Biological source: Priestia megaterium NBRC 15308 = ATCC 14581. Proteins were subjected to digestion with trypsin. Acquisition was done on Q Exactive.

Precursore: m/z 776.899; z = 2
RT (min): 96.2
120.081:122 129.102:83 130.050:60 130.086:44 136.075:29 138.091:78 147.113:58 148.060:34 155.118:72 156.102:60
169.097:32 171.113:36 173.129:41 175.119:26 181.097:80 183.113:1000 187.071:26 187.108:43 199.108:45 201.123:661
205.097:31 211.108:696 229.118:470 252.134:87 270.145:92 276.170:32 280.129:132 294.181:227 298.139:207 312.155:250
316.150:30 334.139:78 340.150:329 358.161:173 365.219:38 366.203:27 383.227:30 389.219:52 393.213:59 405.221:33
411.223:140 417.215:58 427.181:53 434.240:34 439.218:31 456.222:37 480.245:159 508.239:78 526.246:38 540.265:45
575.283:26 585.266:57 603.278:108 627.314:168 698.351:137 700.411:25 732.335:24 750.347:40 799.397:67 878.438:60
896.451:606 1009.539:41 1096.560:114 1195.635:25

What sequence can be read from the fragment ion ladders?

The neutral mass of the precursor (m/z 776.899, 2+) is 1551.783 Da.

y fragments, read from the C-terminus, starting with one water and one proton (19.018):
y1 147.113: +128.095 = K
y2 294.181: +147.068 = F
y? 480.245: +186.064 = maybe W, or A + D, or E + G; order not shown
y? 627.314: +147.069 = F
y? 698.351: +71.037 = A
y? 799.397: +101.046 = T
y? 896.451: +97.054 = P
y? 1009.539: +113.088 = L/I
y? 1096.560: +87.021 = S
y? 1195.635: +99.075 = V
Delta (MH+ - last y): 357.16 = an unresolved gap

b-ion ladder, read starting at the N-terminus, from a single proton (1.007):
b2 229.118: +228.111 = maybe D + L/I, or E + V, or M + P; order not shown
b3 358.161: +129.043 = E

These singly charged ions give only part of the sequence: <gap 228.111>EVSLPTAF<gap 186.064>FK. Any L could be I.

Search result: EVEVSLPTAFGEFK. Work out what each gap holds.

- EV: calculated 228.111, observed 228.111
- GE: calculated 186.064, observed 186.064
The whole peptide comes to 1551.782 Da, against 1551.783 measured.

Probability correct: 0.99
Ions assigned:
ion	m/z
y1	147.113
y2	294.181
y4	480.245
y5	627.314
y6	698.351
y7	799.397
y8	896.451
y9	1009.539
y10	1096.560
y11	1195.635
b2	229.118
b3	358.161
y1-H2O	129.102
y1-NH3	130.086
y2-H2O	276.170
y8-H2O	878.438
b2-H2O	211.108
b3-H2O	340.150
b4-H2O	439.218
b5-H2O	526.246
a2	201.123
int VS-H2O	169.097
int PT-CO	171.113
int PT-H2O	181.097
int GE	187.071
int VS	187.108
int PT	199.108
int FG	205.097
int PTA-H2O	252.134
int PTA	270.145
int EVS-H2O	298.139
int EVS	316.150
int FGE	334.139
int LPTA	383.227
int PTAF	417.215
int PTAFGE	603.278
immonium F	120.081